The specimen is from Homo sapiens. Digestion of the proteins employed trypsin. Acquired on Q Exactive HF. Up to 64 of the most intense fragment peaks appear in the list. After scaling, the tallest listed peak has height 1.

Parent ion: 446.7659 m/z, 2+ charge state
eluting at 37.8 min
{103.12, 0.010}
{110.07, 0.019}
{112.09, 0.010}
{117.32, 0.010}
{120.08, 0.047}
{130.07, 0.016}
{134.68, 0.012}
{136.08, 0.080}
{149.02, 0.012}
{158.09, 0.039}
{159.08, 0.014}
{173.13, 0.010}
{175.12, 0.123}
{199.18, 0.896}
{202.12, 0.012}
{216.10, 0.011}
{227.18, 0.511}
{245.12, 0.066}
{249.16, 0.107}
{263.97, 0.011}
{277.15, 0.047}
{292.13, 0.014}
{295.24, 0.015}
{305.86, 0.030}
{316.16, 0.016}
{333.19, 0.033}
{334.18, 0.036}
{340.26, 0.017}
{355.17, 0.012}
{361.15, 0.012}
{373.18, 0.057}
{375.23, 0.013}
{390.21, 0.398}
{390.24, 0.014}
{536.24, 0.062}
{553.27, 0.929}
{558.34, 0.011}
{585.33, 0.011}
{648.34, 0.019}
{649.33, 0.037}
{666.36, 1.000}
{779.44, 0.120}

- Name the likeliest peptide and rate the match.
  {"LIYGASIR": "near certain, 98%"}

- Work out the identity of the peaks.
  112.09 is immonium R-NH3, 136.08 is immonium Y, 158.09 is y1-NH3, 159.08 is int. AS, 175.12 is y1, 199.18 is a2, 216.10 is int. GAS, 227.18 is b2, 249.16 is int. IY-CO, 277.15 is int. IY, 292.13 is int. YGA, 334.18 is int. IYG, 375.23 is y3, 390.24 is b3, 648.34 is y6-H2O, 649.33 is y6-NH3, 666.36 is y6, 779.44 is y7

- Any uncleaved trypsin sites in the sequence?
  The peptide contains none.

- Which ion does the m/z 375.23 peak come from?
  m/z 375.23 is due to y3, that is, the last 3 residues (SIR), charge 1+.

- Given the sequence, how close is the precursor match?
  Taking 446.7662 as the calculated m/z, the error equals -0.6 ppm.

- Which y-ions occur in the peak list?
  y1, y3, y6 and y7.